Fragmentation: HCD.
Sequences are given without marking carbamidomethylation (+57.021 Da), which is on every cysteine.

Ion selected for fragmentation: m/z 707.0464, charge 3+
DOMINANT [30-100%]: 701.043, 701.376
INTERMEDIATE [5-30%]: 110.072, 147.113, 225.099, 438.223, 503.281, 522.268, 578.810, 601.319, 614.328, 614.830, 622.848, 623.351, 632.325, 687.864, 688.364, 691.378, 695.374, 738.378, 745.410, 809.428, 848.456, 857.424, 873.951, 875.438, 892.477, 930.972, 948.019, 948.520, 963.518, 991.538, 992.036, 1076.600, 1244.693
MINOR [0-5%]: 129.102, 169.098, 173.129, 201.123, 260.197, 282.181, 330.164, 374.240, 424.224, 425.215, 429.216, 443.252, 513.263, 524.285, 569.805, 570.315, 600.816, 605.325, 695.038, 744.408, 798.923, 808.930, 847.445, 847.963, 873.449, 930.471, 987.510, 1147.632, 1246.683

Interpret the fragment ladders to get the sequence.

From precursor m/z 707.0464 and charge 3+, the neutral mass comes to 2118.117 Da.

y series, read from the C-terminus, starting from water plus a proton (19.018):
y1 147.113: +128.095 = K
y2 260.197: +113.084 = L/I
y3 374.240: +114.043 = N
y4 503.281: +129.041 = E
y5 632.325: +129.044 = E
y6 745.410: +113.085 = L/I
y7 892.477: +147.067 = F
y8 963.518: +71.041 = A
y9 1076.600: +113.082 = L/I
y10 1147.632: +71.032 = A
y11 1244.693: +97.061 = P
Final y -> MH+: 874.43 = a gap of unknown composition

b series from the N-terminal end, starting value H+ (1.007):
b2 225.099: +224.092 = a mass that would fit H + S
b4 425.215: +200.116 = a mass that would fit L/I + S, or T + V
b5 524.285: +99.070 = V
b6 623.351: +99.066 = V
b7 738.378: +115.027 = D
b8 875.438: +137.060 = H

Putting the steps together: [224.092][200.116]VVDHPALAFLEENLK. This is not a full sequence. Read L as L or I.

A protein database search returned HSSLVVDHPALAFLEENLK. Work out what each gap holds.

224.092 = HS (calculated 224.091)
200.116 = SL (calculated 200.116)
Total: 2118.111 Da calculated, 2118.117 Da from the precursor.

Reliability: firm, 99%
Assignments: 110.072 = imm. H | 129.102 = y1-H2O | 147.113 = y1 | 169.098 = internal PA | 173.129 = internal SL-CO | 201.123 = internal SL | 225.099 = b2 | 260.197 = y2 | 282.181 = internal PAL | 374.240 = y3 | 425.215 = b4 | 429.216 = b8-H2O++ | 438.223 = b8++ | 503.281 = y4 | 513.263 = b10-H2O++ | 522.268 = b10++ | 524.285 = b5 | 569.805 = b11-H2O++ | 578.810 = b11++ | 605.325 = b12-H2O++ | 614.328 = b12++ | 614.830 = b12++ 13C | 622.848 = y11++ | 623.351 = b6 | 632.325 = y5 | 687.864 = b13++ | 688.364 = b13++ 13C | 691.378 = y12++ | 701.043 = prec-H2O+++ | 701.376 = prec-NH3+++ | 738.378 = b7 | 744.408 = b14++ | 745.410 = y6 | 808.930 = b15++ | 809.428 = b15++ 13C | 847.445 = a8 | 847.963 = y15++ | 857.424 = b8-H2O | 873.449 = b16++ | 873.951 = b16++ 13C | 875.438 = b8 | 892.477 = y7 | 930.471 = b17++ | 930.972 = b17++ 13C | 948.019 = y17++ | 948.520 = y17++ 13C | 963.518 = y8 | 991.538 = y18++ | 992.036 = y18++ 13C | 1076.600 = y9 | 1147.632 = y10 | 1244.693 = y11